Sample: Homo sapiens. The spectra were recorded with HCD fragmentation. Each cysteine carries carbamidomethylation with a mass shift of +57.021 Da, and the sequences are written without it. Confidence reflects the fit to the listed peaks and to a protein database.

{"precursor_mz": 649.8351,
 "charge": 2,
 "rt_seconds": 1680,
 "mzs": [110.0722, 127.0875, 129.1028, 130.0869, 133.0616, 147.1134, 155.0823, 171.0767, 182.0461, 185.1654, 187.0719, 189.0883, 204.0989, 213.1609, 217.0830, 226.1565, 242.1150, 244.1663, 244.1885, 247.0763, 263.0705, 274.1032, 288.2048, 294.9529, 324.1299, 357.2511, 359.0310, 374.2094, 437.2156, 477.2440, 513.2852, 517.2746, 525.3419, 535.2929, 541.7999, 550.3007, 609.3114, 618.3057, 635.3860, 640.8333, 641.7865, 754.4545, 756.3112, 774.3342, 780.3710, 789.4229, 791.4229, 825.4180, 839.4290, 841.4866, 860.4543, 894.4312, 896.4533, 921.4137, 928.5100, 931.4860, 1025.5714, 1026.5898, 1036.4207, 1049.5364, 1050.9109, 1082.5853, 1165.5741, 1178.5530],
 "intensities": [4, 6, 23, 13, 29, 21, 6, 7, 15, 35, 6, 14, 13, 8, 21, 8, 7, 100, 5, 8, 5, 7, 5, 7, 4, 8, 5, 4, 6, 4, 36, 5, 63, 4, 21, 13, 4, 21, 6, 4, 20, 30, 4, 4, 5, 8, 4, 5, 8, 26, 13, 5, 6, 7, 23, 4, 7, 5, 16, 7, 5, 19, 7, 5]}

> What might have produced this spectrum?
TDGPSSTQPALPK, almost certain

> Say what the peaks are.
int(GP-CO) at 127.09 | y(1)-H2O at 129.10 | y(1)-NH3 at 130.09 | y(1) at 147.11 | int(GP) at 155.08 | a(2) at 189.09 | b(2) at 217.08 | y(2)-H2O at 226.16 | int(GPS) at 242.12 | y(2) at 244.17 | b(3) at 274.10 | y(3) at 357.25 | y(10)++ at 513.29 | y(5) at 525.34 | y(11)++ at 541.80 | prec-H2O++ at 640.83 | y(7) at 754.45 | b(8)-H2O at 756.31 | b(8) at 774.33 | y(8) at 841.49 | y(9) at 928.51 | y(10) at 1025.57 | y(11) at 1082.59

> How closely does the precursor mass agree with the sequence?
The deviation from the calculated m/z of 649.8330 is +3.3 ppm.

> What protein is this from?
NADH dehydrogenase [ubiquinone] iron-sulfur protein 7, mitochondrial (NDUFS7, O75251), residues 36 to 48.

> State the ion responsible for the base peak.
mz=244.1663; ion=y(2); description=the last 2 residues (PK), charge 1+